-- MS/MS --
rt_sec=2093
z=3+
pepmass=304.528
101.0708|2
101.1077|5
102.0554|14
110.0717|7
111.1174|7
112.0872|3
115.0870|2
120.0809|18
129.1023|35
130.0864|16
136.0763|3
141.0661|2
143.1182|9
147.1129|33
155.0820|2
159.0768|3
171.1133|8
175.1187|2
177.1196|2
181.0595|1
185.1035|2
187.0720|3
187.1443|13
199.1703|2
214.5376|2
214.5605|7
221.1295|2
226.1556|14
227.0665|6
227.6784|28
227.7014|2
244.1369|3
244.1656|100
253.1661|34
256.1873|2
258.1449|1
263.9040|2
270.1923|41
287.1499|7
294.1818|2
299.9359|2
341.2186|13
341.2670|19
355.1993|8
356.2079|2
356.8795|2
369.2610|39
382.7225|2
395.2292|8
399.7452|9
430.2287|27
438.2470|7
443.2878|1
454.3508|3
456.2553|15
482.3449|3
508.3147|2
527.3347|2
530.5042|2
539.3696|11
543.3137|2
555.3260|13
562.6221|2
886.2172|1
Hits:
1. IRVLGEPK (high, 99%)
Calculated mass: 910.5600 Da
Share of listed intensity explained: 68%
Bonds covered: 7 of 7
Protein's organism: Mus musculus
Residues whose order the peaks leave open: none
Matched peaks:
| m/z | ion |
|---|---|
| 244.1656 | y2 |
| 270.1923 | b2 |
| 369.2610 | b3 |
| 129.1023 | y1-H2O |
| 253.1661 | b2-NH3 |
| 147.1129 | y1 |
| 430.2287 | y4 |
| 341.2670 | a3 |
| 130.0864 | y1-NH3 |
| 226.1556 | y2-H2O |
| 102.0554 | imm E |
| 539.3696 | b5 |
| 399.7452 | y7 2+ |
| 143.1182 | int. LG-CO |
| 355.1993 | y3-H2O |
| 171.1133 | int. LG |
| 101.1077 | imm K |
| 454.3508 | a4 |
| 187.0720 | int. GE |
| 112.0872 | imm R-NH3 |
| 482.3449 | b4 |
| 159.0768 | int. GE-CO |
| 543.3137 | y5 |

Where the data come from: Sample organism: Mus musculus. The sample: strain: C57BL/10J; extract: SDS lysate, MED FASP LysC and trypsin digest. Proteins were subjected to digestion with trypsin. How were the spectra acquired? On Q Exactive HF, using HCD.